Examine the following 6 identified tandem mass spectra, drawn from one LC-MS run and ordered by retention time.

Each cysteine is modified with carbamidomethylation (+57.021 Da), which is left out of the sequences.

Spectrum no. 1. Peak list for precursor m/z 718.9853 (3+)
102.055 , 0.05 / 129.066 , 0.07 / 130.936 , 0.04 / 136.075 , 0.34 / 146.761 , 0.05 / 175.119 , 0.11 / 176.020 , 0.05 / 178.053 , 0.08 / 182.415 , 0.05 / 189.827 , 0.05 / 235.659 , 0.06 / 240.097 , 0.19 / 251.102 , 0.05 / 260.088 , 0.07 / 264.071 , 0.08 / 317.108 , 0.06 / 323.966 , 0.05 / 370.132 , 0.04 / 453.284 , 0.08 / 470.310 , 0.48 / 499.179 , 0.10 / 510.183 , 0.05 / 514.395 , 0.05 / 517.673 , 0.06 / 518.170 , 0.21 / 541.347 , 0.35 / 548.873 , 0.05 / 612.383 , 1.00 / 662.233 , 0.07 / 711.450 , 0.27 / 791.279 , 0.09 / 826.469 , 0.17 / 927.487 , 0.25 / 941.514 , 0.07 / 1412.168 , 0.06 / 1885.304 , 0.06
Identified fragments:
mz,ion
102.055,a(1)
136.075,imm(Y)
175.119,y(1)
235.659,y(4)++
240.097,b(2)-H2O
260.088,int SGD
317.108,int SND
453.284,y(4)-NH3
470.310,y(4)
499.179,b(5)-H2O
541.347,y(5)
612.383,y(6)
662.233,b(6)-H2O
711.450,y(7)
791.279,b(7)-H2O
826.469,y(8)
Top hit: EQSGDYECSASNDVAAPVVR via the M+1 peak
Match confidence: fairly high
Not ruled out: none found
Calculated monoisotopic mass: 2152.9331 Da
Matched intensity: 70%
Source protein: Neurotrimin (NTM, Q9P121)
Residues: 194-213
Measured neutral mass: 2153.934 Da (M+1 peak)

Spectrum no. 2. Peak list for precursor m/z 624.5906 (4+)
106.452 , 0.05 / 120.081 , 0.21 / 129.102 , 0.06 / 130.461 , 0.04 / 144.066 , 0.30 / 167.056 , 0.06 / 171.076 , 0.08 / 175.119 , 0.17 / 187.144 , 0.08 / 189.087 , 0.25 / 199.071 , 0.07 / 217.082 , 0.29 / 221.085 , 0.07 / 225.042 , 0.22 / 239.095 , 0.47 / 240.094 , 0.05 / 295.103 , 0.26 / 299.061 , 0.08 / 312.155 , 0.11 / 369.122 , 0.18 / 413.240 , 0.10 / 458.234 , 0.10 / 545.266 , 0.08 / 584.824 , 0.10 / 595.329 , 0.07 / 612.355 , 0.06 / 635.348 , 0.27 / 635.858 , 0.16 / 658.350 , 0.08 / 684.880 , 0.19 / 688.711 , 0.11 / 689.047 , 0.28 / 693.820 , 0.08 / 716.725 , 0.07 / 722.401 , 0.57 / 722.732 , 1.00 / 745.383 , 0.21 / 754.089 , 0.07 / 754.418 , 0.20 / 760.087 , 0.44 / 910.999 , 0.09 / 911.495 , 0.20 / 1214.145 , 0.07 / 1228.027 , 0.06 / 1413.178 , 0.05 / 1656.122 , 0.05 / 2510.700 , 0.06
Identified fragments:
mz,ion
175.119,y(1)
189.087,a(2)
199.071,b(2)-H2O
217.082,b(2)
312.155,b(3)-H2O
413.240,y(7)++
584.824,y(10)++
595.329,y(5)-NH3
612.355,y(5)
635.348,y(11)++
684.880,y(12)++
688.711,y(19)+++
689.047,y(19)+++ isotope
722.401,y(20)+++
722.732,y(20)+++ isotope
754.418,y(14)-NH3++
760.087,y(21)+++
910.999,y(17)++
911.495,y(17)++ isotope
Top hit: DTLTSRPAQGVVTTLENVSPPRR via the M+1 peak
Match confidence: fairly high
Not ruled out: none found
Calculated monoisotopic mass: 2493.3299 Da
Matched intensity: 58%
Source protein: Fibronectin (FN1, P02751)
Residues: 1888-1910
Measured neutral mass: 2494.333 Da (M+1 peak)

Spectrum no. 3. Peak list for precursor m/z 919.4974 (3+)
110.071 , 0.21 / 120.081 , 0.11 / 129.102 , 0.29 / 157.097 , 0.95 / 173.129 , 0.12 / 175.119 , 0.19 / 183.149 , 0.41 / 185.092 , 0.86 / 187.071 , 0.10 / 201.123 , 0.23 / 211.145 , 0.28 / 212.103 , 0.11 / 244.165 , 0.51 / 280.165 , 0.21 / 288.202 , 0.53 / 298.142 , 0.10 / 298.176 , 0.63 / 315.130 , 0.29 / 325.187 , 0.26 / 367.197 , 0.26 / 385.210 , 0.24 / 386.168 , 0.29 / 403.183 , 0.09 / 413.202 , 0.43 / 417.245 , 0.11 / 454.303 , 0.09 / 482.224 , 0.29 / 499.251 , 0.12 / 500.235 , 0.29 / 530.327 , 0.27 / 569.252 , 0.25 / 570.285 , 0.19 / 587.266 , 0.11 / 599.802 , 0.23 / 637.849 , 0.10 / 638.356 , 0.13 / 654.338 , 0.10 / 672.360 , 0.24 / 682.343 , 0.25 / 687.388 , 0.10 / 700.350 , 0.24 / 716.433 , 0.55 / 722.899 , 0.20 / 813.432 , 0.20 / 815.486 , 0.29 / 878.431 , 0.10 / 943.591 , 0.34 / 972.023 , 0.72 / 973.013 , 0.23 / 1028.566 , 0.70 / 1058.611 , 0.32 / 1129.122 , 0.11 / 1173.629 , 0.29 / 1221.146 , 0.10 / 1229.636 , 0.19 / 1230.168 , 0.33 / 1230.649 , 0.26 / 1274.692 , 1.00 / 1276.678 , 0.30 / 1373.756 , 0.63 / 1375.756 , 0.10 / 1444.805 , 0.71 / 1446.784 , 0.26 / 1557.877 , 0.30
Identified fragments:
mz,ion
157.097,a(2)
173.129,int LS-CO
175.119,y(1)
183.149,int PL-CO
185.092,b(2)
187.071,int GE
201.123,int LS
211.145,int PL
280.165,b(3)-H2O
288.202,y(2)
298.176,b(3)
315.130,int GEQ
367.197,b(4)-H2O
385.210,b(4)
386.168,int GEQA
403.183,int LSDS
413.202,int PLSD
417.245,y(3)
482.224,b(5)-H2O
500.235,b(5)
530.327,y(4)
569.252,b(6)-H2O
587.266,b(6)
637.849,y(11)++
638.356,y(11)++ isotope
682.343,b(7)-H2O
687.388,y(12)++
700.350,b(7)
716.433,y(6)
722.899,y(13)++
813.432,b(8)
815.486,y(7)
943.591,y(8)
972.023,y(18)++
1028.566,y(19)++
1058.611,y(9)
1173.629,y(10)
1221.146,y(23)-NH3++
1229.636,y(23)++
1274.692,y(11)
1373.756,y(12)
1444.805,y(13)
1557.877,y(14)
Top hit: SPLSDSILGEQALAVTDDKVSVLELR via the M+1 peak
Match confidence: fairly high
Not ruled out: none found
Calculated monoisotopic mass: 2754.4651 Da
Matched intensity: 78%
Source protein: Transmembrane protein 132A (TMEM132A, Q24JP5)
Residues: 615-640
Measured neutral mass: 2755.470 Da (M+1 peak)

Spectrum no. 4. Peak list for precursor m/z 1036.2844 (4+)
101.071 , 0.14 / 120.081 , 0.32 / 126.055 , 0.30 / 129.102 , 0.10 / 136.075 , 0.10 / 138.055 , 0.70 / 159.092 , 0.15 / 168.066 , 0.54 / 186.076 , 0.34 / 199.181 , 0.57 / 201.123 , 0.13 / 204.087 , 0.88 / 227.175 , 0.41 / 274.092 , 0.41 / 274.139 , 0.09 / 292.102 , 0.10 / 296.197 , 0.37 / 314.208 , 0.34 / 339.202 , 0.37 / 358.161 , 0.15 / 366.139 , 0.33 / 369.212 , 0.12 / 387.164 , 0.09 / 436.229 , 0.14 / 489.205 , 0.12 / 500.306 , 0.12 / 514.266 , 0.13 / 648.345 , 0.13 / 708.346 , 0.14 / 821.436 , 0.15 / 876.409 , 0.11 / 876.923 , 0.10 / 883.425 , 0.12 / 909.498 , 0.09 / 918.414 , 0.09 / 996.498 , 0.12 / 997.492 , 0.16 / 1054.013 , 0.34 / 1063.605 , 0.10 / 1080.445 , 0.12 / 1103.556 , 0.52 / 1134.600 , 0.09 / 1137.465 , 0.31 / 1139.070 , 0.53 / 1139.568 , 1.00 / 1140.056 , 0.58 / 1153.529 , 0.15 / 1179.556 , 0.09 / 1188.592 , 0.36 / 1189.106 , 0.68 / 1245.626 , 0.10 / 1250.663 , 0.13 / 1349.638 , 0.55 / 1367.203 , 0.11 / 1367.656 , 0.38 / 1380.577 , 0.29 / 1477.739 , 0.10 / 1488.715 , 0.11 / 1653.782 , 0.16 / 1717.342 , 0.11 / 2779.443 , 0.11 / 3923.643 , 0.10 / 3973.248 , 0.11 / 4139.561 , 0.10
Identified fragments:
mz,ion
101.071,imm(Q)
120.081,imm(F)
129.102,y(1)-H2O
136.075,imm(Y)
159.092,imm(W)
199.181,a(2)
227.175,b(2)
274.139,int SVS
296.197,b(3)-H2O
314.208,b(3)
339.202,int PIQ
358.161,int LED
500.306,b(5)
514.266,y(4)
708.346,y(6)
821.436,y(7)
996.498,y(17)++
1054.013,y(18)++
1103.556,y(19)++
1139.070,y(20)++
1139.568,y(20)++ isotope
1188.592,y(21)++
1349.638,y(12)
1367.203,y(24)++
1477.739,y(13)
Top hit: ILSVSPIQAEQELEDLVAVDLQWSKPTSENLGHGYFK via the M+1 peak
Match confidence: fairly high
Not ruled out: none found
Calculated monoisotopic mass: 4140.1055 Da
Matched intensity: 45%
Source protein: Sialate O-acetylesterase (SIAE, Q9HAT2)
Residues: 154-190
Measured neutral mass: 4141.108 Da (M+1 peak)

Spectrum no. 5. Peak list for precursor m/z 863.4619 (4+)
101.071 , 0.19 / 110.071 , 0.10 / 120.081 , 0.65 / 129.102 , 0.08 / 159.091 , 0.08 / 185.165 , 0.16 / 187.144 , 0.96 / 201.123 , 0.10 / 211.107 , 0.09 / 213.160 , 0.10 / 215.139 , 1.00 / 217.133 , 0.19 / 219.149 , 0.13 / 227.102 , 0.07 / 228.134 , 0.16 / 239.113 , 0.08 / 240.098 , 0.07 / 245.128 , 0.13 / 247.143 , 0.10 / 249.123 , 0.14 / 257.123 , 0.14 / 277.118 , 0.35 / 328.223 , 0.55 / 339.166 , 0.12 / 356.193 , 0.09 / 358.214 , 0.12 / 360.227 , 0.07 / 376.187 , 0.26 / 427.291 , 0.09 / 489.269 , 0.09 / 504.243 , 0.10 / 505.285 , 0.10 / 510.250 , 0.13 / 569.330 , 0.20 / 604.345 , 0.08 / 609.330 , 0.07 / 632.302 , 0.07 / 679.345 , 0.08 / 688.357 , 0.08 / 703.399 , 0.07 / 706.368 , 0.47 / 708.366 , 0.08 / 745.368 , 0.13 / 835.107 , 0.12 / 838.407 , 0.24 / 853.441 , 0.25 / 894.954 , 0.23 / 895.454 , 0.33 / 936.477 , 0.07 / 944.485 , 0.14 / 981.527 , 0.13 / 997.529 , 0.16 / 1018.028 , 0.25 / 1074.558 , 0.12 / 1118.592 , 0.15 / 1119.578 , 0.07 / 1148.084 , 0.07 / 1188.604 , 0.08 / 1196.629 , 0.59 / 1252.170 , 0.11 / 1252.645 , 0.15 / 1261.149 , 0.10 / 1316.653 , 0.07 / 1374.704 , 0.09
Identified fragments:
mz,ion
101.071,imm(Q)
110.071,imm(H)
120.081,imm(F)
159.091,imm(W)
185.165,int LV-CO
187.144,a(2)
213.160,int LV
215.139,b(2)
217.133,int PF-CO
219.149,int VF-CO
228.134,int VQ
245.128,int PF
247.143,int VF
249.123,int FE-CO
257.123,int QQ
277.118,int FE
328.223,b(3)
356.193,int VQQ
358.214,int PFL
360.227,int LVF
376.187,int VFE
427.291,b(4)
489.269,int LVFE
504.243,int FEVQ
510.250,y(4)
604.345,int PFLFV
609.330,y(5)
679.345,y(11)-NH3++
703.399,b(6)
706.368,y(6)
745.368,y(12)++
838.407,y(13)++
853.441,y(7)
894.954,y(14)++
895.454,y(14)++ isotope
944.485,y(15)++
981.527,y(8)
1018.028,y(16)++
1074.558,y(17)++
1118.592,y(9)
1148.084,y(18)++
1196.629,y(19)++
1374.704,y(11)
Top hit: TLLVFEVQQPFLFVLWDQQHKFPVFMGR via the M+1 peak
Match confidence: fairly high
Not ruled out: none found
Calculated monoisotopic mass: 3448.8158 Da
Matched intensity: 82%
Source protein: Plasma protease C1 inhibitor (SERPING1, P05155)
Residues: 467-494
Measured neutral mass: 3449.818 Da (M+1 peak)

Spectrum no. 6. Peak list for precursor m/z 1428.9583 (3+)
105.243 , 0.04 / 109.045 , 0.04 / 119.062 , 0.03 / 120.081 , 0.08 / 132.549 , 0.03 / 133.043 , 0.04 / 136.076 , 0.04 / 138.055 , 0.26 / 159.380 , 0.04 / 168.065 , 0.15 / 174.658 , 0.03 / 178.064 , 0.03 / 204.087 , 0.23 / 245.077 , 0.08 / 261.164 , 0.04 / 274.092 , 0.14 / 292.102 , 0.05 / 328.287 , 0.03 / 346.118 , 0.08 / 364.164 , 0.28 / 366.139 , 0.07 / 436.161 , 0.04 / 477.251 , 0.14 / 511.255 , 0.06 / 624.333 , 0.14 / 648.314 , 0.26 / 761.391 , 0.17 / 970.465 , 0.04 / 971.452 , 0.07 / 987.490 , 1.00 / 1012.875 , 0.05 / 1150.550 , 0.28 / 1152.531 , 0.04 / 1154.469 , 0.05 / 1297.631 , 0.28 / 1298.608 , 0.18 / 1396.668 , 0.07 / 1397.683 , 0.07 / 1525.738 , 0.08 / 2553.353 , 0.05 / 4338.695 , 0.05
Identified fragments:
mz,ion
120.081,imm(F)
133.043,imm(C(cam))
136.076,imm(Y)
245.077,b(2)
346.118,int CQG
364.164,y(3)
477.251,y(4)
624.333,int PELGNI
648.314,y(6)
761.391,y(7)
970.465,y(9)-NH3
987.490,y(9)
1012.875,b(18)-NH3++
1150.550,y(10)
1297.631,y(11)
1396.668,y(12)
1397.683,y(12) isotope
1525.738,y(13)
Top hit: DEDENSPCAHEALLDEDTLFCQGLEVFYPELGNIGCK
Match confidence: fairly high
Not ruled out: none found
Calculated monoisotopic mass: 4283.8610 Da
Matched intensity: 64%
Source protein: Phosphatidylethanolamine-binding protein 4 (PEBP4, Q96S96)
Residues: 23-59
Measured neutral mass: 4283.853 Da

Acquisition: The sample was obtained from Homo sapiens. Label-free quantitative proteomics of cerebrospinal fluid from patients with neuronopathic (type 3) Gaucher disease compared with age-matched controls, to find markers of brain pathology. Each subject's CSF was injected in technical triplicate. The sample: material: cerebrospinal fluid; method: label-free nanoLC-MS/MS, Q Exactive DDA Top12. Fragmentation was carried out by HCD.